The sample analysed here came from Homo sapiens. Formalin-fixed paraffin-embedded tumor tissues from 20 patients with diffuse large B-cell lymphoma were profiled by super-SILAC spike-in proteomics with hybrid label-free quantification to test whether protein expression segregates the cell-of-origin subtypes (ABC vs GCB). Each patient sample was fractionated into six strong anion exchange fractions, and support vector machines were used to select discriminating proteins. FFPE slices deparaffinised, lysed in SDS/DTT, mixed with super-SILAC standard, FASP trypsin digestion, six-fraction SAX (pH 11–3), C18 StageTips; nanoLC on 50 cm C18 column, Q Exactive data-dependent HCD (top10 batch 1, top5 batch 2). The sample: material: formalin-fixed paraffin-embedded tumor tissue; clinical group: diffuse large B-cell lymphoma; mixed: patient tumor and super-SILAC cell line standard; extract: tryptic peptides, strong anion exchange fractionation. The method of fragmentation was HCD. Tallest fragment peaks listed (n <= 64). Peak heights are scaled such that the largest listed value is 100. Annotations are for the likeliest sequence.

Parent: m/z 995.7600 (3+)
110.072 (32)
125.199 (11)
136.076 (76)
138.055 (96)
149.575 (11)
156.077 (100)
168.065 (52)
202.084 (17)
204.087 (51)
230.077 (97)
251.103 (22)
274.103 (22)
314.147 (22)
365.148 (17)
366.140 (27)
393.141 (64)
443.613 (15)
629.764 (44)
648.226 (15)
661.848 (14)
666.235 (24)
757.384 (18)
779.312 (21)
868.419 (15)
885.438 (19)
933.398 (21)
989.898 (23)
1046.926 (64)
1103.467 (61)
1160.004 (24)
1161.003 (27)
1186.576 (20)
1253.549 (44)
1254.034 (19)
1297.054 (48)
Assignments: y1 +H (156.08); y3 +SA (314.15); y8 (757.38); y9 +Q (885.44); y17^2 (989.90); y18^2 +N (1046.93); y19^2 +L (1103.47); y20^2 +I (1160.00); b2 +ND (230.08); b3 +Y (393.14); b6 +SGE (666.24); b7 +I (779.31); y9-17 (868.42); b6-18 (648.23); a2 (202.08); a3 (365.15); int. YS (251.10); int. SGE (274.10); imm. H (110.07); imm. Y (136.08)
First choice: NDYSGEILNNC[+57.0215]C[+57.0215]VMEYHQATGTLSAH isolated at M+1
Confidence: more likely than not
Close rivals: NDYSGEILN[+0.9840]NC[+57.0215]C[+57.0215]VMEYHQATGTLSAH, less likely
Protein: Signal transducer and activator of transcription 5B (STAT5B, P51692)
Location: 390-415
Taxon: Homo sapiens
Observed mass: 2984.258 Da (M+1 peak)